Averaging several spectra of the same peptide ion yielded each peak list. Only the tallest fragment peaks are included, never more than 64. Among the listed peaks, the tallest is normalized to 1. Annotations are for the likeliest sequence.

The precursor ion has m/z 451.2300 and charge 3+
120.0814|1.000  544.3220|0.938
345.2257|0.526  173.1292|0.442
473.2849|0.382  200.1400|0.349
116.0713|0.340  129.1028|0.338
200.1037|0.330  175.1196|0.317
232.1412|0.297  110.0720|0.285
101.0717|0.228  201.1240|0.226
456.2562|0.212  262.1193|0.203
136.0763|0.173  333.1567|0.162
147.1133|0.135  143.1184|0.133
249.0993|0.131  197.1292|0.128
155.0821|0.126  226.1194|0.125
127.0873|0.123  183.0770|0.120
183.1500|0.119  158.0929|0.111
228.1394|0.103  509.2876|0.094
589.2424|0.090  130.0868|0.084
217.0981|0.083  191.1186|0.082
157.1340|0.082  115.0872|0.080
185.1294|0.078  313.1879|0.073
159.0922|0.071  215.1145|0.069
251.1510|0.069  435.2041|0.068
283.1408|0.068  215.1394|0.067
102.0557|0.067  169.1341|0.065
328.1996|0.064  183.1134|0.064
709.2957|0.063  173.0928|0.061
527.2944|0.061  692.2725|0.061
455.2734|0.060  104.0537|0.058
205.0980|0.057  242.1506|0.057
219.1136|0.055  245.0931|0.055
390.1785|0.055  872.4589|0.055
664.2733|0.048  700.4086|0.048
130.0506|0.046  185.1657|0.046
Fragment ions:
Q immonium 101.0717
F immonium 120.0814
y1-NH3 158.0929
y1 175.1196
int(AF-CO) 191.1186
int(AQ) 200.1037
int(FG) 205.0980
y2-NH3 215.1145
int(AF) 219.1136
int(GVA) 228.1394
y2 232.1412
int(QL) 242.1506
b2-NH3 245.0931
b2 262.1193
int(AQL) 313.1879
y3-NH3 328.1996
b3 333.1567
y3 345.2257
int(NAFG) 390.1785
y4-H2O 455.2734
y4-NH3 456.2562
y4 473.2849
y5-NH3 527.2944
y5 544.3220
b7-NH3 692.2725
y7 700.4086
b7 709.2957
y9 872.4589
Sequence: FNAFGDGVAQLGR
Assignment confidence: 0.99
PTMs: none | Calculated mass: 1350.6680 Da | Intensity explained: 55% | Cleavages seen: 10 of 12 | From protein: Putative acyl-CoA thioester hydrolase YbhC (ybhC, P46130) | Residues: 333-345 | Species: Escherichia coli | Residues the ladder does not order: F1-N2, G5-D6

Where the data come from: Species: Escherichia coli. The spectra were recorded with HCD fragmentation.